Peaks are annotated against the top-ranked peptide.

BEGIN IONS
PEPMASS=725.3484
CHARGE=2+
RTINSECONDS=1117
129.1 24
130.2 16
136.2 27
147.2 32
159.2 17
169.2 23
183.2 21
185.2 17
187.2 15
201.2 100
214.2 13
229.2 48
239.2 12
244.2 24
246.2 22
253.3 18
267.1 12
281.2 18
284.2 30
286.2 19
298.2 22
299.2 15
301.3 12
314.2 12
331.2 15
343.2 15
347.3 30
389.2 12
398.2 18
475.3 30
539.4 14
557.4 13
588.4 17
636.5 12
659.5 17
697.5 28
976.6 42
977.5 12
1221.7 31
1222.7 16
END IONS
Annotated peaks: 201.2: a2; 229.2: b2; 976.6: y9; 147.2: y1; 1221.7: y12; 475.3: y4; 347.3: y3; 246.2: y2; 286.2: b3; 659.5: y6; 588.4: y5; 1222.7: y12 iso1; 343.2: b4; 977.5: y9 iso1
Best hit: VEGGMSDDALQTVK
ID confidence: 99%
PTMs: none | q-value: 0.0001 | From protein: Uncharacterized protein LOC410829 isoform X1 (LOC410829, A0A7M7MWZ2) | Location: 3715-3728 | Residues whose order the peaks leave open: V1-E2, S6-D8

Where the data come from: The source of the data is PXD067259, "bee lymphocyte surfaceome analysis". Material from Apis mellifera was analysed. Conditions of this sample: material: hemocytes; extract: cell-surface tryptic shaving peptides. The proteins had been digested by trypsin. These are HCD spectra acquired on Orbitrap Exploris 240. Low-resolution MS/MS; allow 0.5 m/z on fragment masses.